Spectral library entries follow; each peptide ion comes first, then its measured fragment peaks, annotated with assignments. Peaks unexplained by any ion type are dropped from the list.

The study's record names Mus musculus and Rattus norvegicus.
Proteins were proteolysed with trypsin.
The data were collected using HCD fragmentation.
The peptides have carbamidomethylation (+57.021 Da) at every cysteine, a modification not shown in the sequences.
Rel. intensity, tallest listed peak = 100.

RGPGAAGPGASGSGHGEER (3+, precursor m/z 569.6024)
110.071 25 immonium H
284.152 21 b7²⁺
304.160 49 y2
314.144 30 y5²⁺
342.654 18 y6²⁺
361.188 25 b9²⁺
490.224 28 y4
510.276 28 b6
563.599 30 precursor-H2O³⁺
563.933 41 precursor-H2O³⁺ iso1
567.300 100 b7
684.299 33 y6
721.373 35 b9
828.355 67 y8
915.386 40 y9
P(correct): 99%

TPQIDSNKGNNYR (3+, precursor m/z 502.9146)
101.071 34 immonium Q
136.075 15 immonium Y
158.091 16 y1-NH3
171.112 29 a2
175.119 54 y1
199.107 20 b2
469.230 53 y12³⁺
476.733 22 y8²⁺
534.246 37 y9²⁺
549.241 34 y4-NH3
566.263 15 y4
582.273 13 y10-NH3²⁺
590.789 45 y10²⁺
623.285 100 y5
645.812 26 y11-H2O²⁺
646.299 47 y11-NH3²⁺
654.816 23 y11²⁺
703.339 18 y12²⁺
751.381 14 y6
1067.480 21 y9
P(correct): 99%